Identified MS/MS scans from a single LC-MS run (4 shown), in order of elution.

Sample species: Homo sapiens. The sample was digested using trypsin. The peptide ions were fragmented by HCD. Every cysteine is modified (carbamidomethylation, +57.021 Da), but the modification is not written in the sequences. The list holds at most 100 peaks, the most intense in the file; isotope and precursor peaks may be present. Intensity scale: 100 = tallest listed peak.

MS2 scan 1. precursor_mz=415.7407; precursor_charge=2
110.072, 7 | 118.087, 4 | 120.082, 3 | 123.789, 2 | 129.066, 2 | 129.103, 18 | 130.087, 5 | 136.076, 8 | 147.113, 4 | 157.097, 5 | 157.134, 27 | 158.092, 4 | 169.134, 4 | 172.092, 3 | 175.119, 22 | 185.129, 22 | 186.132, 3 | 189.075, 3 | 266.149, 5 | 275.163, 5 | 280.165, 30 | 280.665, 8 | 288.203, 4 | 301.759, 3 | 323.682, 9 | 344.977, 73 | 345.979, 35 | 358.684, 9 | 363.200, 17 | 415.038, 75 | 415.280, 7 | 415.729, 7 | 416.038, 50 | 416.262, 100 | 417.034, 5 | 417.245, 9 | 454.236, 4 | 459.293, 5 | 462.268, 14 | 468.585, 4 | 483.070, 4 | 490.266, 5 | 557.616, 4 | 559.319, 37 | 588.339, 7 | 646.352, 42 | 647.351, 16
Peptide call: ALSPVTSR
Certainty: 99%
Calculated mass: 829.4658 Da
Precursor mass error: +1.3 ppm
Precursor neutral mass: 829.467 Da
Fragment matches: 157.13 a2, 158.09 y1-NH3, 175.12 y1, 185.13 b2, 186.13 b2 iso1, 280.17 y5++, 280.67 y5++ iso1, 323.68 y6++, 363.20 y3, 462.27 y4, 559.32 y5, 646.35 y6, 647.35 y6 iso1

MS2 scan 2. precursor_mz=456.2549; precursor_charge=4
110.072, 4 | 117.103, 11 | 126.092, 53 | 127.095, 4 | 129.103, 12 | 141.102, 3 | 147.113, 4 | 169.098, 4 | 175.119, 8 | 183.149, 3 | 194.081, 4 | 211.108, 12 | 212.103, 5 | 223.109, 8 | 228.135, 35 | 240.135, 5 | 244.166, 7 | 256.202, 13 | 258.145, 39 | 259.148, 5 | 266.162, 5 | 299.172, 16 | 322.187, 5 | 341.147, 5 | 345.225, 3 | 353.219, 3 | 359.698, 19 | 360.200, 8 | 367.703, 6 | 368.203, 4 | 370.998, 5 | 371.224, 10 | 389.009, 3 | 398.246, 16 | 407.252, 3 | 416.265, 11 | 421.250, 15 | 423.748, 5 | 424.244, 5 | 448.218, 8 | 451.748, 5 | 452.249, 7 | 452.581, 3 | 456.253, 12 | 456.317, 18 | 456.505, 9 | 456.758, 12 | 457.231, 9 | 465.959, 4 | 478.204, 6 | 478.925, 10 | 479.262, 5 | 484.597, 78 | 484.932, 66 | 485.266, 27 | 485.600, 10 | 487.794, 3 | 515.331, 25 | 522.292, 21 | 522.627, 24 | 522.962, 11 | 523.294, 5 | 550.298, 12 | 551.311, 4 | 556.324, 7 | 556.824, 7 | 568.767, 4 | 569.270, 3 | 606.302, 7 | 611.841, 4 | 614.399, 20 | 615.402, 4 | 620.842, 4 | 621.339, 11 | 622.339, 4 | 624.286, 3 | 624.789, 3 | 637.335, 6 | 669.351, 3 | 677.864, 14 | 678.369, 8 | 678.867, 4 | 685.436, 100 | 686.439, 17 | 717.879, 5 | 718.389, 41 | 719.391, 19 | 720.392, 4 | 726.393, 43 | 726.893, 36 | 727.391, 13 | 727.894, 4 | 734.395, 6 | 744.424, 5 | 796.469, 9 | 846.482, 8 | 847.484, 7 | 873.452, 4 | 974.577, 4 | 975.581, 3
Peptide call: (ac)-SKIPNEHKKPAEVFR
Certainty: 98%
Calculated mass: 1820.9897 Da
Precursor mass error: +0.4 ppm
Precursor neutral mass: 1820.990 Da
Fragment matches: 110.07 imm. H, 141.10 internal-PA-CO, 169.10 internal-PA, 175.12 y1, 212.10 internal-PN, 240.14 b2-H2O, 258.15 b2, 259.15 b2 iso1, 266.16 internal-HK, 322.19 y2, 341.15 internal-PNE, 353.22 b3-H2O, 359.70 y6++, 360.20 y6++ iso1, 371.22 b3, 421.25 y3, 423.75 y7++, 451.75 p-H2O++++, 452.25 y11+++, 452.58 y11+++ iso1, 456.25 p++++, 456.51 p++++ iso1, 456.76 p++++ iso2, 478.20 internal-PNEH, 484.60 y12+++, 484.93 y12+++ iso1, 485.27 y12+++ iso2, 485.60 y12+++ iso3, 487.79 y8++, 522.29 y13+++, 522.63 y13+++ iso1, 522.96 y13+++ iso2, 523.29 y13+++ iso3, 550.30 y4, 556.32 y9++, 556.82 y9++ iso1, 606.30 internal-PNEHK, 611.84 y10-H2O++, 620.84 y10++, 621.34 y5, 622.34 y5 iso1, 669.35 y11-NH3++, 677.86 y11++, 678.37 y11++ iso1, 678.87 y11++ iso2, 717.88 y12-NH3++, 718.39 y6, 719.39 y6 iso1, 720.39 y6 iso2, 726.39 y12++, 726.89 y12++ iso1, 727.39 y12++ iso2, 727.89 y12++ iso3, 734.40 internal-PNEHKK, 846.48 y7, 847.48 y7 iso1, 974.58 y8, 975.58 y8 iso1

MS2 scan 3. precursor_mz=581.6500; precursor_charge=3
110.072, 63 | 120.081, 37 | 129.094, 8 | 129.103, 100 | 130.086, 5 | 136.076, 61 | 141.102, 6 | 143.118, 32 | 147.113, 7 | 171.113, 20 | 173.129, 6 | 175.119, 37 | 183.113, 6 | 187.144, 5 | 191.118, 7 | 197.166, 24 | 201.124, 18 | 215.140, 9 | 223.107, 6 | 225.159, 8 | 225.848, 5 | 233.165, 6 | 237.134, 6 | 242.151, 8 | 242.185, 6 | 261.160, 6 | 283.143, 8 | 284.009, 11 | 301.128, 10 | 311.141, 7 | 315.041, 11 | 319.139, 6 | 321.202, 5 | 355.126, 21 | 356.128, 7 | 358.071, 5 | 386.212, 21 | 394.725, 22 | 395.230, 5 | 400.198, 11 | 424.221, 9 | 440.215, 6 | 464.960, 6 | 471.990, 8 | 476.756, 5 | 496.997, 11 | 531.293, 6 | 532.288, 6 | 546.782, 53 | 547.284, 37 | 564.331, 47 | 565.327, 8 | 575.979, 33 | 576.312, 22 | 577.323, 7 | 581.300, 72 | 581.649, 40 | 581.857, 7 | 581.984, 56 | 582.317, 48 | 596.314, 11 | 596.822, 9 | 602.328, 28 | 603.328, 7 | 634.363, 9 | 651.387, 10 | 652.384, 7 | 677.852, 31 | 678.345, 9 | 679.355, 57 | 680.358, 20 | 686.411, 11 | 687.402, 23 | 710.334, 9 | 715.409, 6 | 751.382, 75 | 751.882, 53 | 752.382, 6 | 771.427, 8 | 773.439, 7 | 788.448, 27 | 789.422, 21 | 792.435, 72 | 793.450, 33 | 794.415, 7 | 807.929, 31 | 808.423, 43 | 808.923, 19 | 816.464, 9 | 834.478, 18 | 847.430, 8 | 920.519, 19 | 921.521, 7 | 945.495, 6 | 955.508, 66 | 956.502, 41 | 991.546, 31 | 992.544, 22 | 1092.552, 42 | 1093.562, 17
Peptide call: KLFYVHYIDFNKR
Certainty: 99%
Calculated mass: 1741.9304 Da
Precursor mass error: -1.3 ppm
Precursor neutral mass: 1741.928 Da
Fragment matches: 110.07 imm. H, 120.08 imm. F, 136.08 imm. Y, 175.12 y1, 225.16 b2-NH3, 233.17 internal-LF-CO, 237.13 internal-VH, 242.19 b2, 261.16 internal-LF, 283.14 internal-FY-CO, 301.13 internal-HY, 311.14 internal-FY, 386.21 b6-NH3++, 394.73 b6++, 395.23 b6++ iso1, 400.20 internal-YVH, 424.22 internal-LFY, 546.78 y8++, 547.28 y8++ iso1, 564.33 y4, 575.98 p-NH3+++, 576.31 p-NH3+++ iso1, 581.65 p+++, 581.98 p+++ iso1, 582.32 p+++ iso2, 596.31 y9++, 634.36 b5-NH3, 651.39 b5, 652.38 b5 iso1, 677.85 y10++, 679.36 y5, 680.36 y5 iso1, 751.38 y11++, 751.88 y11++ iso1, 752.38 y11++ iso2, 771.43 b6-NH3, 788.45 b6, 792.44 y6, 807.93 y12++, 955.51 y7, 1092.55 y8, 1093.56 y8 iso1

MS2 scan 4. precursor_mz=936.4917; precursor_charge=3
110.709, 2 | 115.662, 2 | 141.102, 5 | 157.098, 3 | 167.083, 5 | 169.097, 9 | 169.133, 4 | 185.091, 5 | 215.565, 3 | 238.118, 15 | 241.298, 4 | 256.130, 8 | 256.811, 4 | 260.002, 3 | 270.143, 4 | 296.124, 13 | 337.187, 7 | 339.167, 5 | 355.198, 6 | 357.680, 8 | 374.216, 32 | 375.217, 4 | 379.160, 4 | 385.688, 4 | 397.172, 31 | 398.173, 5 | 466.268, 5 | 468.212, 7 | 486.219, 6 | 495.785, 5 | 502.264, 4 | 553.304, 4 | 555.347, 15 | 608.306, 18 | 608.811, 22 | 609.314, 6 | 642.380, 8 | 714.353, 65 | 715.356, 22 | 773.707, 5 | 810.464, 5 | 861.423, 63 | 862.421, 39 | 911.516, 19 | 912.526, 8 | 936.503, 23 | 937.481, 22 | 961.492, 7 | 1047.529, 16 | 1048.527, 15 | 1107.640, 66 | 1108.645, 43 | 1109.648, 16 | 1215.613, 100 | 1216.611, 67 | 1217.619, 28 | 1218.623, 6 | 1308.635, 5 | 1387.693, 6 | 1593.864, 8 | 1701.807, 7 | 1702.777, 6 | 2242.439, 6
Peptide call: KVEVVSPATPVPSETAPASVFPQN(deam)GAAR
Certainty: 85%
Calculated mass: 2806.4501 Da
Precursor mass error: +1.1 ppm
Precursor neutral mass: 2806.453 Da
Fragment matches: 141.10 internal-PA-CO, 157.10 internal-SP-CO, 167.08 internal-SP-H2O, 169.10 internal-PA, 185.09 internal-SP, 238.12 internal-SPA-H2O, 256.13 internal-SPA, 270.14 internal-PAT, 355.20 internal-VSPA, 357.68 y7++, 374.22 y4, 375.22 y4 iso1, 466.27 internal-PATPV, 486.22 internal-PSETA, 495.79 b10-H2O++, 502.26 internal-PASVF, 555.35 b5, 608.31 y12++, 608.81 y12++ iso1, 609.31 y12++ iso2, 642.38 b6, 714.35 y7, 715.36 y7 iso1, 810.46 b8, 861.42 y8, 862.42 y8 iso1, 911.52 b9, 912.53 b9 iso1, 1047.53 y10, 1048.53 y10 iso1, 1107.64 b11, 1108.65 b11 iso1, 1109.65 b11 iso2, 1215.61 y12, 1216.61 y12 iso1, 1217.62 y12 iso2, 1218.62 y12 iso3, 1387.69 y14